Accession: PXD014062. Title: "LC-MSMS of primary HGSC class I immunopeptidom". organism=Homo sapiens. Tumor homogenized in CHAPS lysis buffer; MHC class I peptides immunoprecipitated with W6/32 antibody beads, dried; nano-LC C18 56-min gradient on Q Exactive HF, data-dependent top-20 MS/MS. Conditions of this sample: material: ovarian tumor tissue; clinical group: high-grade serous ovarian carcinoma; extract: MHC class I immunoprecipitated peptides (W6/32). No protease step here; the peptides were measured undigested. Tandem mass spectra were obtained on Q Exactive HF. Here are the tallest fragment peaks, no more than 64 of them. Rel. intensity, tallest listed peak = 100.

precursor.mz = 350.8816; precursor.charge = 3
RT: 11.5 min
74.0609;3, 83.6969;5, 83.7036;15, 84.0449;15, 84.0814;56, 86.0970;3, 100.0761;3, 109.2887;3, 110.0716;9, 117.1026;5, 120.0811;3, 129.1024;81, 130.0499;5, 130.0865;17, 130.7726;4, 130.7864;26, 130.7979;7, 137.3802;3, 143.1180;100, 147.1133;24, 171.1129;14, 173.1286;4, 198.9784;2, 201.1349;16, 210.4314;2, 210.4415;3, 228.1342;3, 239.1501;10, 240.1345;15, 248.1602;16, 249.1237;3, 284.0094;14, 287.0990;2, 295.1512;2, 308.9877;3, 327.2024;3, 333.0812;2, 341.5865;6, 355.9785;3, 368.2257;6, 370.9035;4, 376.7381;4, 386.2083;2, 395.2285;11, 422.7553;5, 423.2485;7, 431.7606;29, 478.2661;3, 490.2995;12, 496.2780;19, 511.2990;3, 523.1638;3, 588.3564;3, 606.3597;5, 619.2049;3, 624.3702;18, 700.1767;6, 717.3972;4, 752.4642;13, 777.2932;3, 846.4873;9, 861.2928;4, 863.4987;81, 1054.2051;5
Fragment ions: 147.11 -> y1+ +K, 74.06 -> y1++, 248.16 -> y2+ +T, 395.23 -> y3+ +F, 496.28 -> y4+ +T, 624.37 -> y5+ +K, 752.46 -> y6+ +K, 376.74 -> y6++, 490.30 -> y8++ +VQ, 327.20 -> y8+++, 171.11 -> b2+ +AV, 129.10 -> y1-H2O+, 130.09 -> y1-NH3+, 478.27 -> y4-H2O+, 606.36 -> y5-H2O+, 368.23 -> y6-NH3++, 863.50 -> y7-NH3+, 431.76 -> y7-H2O++, 143.12 -> a2+, 228.13 -> int VQ, 249.12 -> int TF, 84.04 -> imm Q-NH3, 84.08 -> imm K-NH3, 120.08 -> imm F
Top candidate: AVQKKTFTK [almost certain, 99%]
Modifications: none
Elemental formula: C48H83N13O13
Calculated mass: 1049.6233 Da
Explained intensity: 70%
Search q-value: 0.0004
Measured neutral mass: 1049.623 Da